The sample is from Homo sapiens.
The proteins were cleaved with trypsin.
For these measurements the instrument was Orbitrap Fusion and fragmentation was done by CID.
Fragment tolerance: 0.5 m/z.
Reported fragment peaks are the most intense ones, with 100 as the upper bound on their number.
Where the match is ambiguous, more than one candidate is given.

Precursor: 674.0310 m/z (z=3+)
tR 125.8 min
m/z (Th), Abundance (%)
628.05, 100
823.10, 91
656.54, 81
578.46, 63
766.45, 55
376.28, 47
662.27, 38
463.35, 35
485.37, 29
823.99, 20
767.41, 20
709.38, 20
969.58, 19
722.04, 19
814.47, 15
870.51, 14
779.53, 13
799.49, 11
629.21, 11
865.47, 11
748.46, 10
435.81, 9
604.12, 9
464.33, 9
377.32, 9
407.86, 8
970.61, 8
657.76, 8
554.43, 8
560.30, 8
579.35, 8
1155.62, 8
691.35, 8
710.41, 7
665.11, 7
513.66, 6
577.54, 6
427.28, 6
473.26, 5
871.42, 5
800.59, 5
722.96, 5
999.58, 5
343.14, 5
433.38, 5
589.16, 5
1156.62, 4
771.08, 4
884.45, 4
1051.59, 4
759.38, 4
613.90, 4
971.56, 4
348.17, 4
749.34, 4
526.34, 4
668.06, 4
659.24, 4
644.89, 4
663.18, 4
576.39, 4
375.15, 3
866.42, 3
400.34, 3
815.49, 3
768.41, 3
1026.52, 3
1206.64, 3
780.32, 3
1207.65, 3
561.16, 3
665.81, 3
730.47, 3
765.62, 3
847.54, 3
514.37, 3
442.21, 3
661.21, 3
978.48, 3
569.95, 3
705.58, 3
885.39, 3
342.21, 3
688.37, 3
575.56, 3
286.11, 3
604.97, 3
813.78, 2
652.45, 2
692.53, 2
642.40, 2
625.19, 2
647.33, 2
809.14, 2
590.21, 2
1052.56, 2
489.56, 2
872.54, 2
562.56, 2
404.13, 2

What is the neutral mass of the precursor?
The expression (m/z − 1.00728) × 3 evaluates to 2019.071 Da.

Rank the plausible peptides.
#1 [+229.1629]-DGNLGLAVGEVGMDSK[+229.1629], near certain, 99%

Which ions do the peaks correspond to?
376.28 y1 +K[+229.1629], 463.35 y2 +S, 709.38 y4 +MD, 766.45 y5 +G, 865.47 y6 +V, 1051.59 y8 +GE, 526.34 y8++, 799.49 b6, 870.51 b7 +A, 435.81 b7++, 969.58 b8 +V, 485.37 b8++, 1026.52 b9 +G, 1155.62 b10 +E, 628.05 b11++ +V, 656.54 b12++ +G, 722.04 b13++ +M, 779.53 b14++ +D, 823.10 b15++ +S, 560.30 y3-H2O, 691.35 y4-H2O, 748.46 y5-H2O, 578.46 b10++ or y3, 377.32 y1 13C, 464.33 y2 13C, 561.16 y3-H2O 13C, 692.53 y4-H2O 13C, 710.41 y4 13C, 749.34 y5-H2O 13C, 767.41 y5 13C, 800.59 b6 13C, 866.42 y6 13C, 871.42 b7 13C, 970.61 b8 13C, 1052.56 y8 13C, 1156.62 b10 13C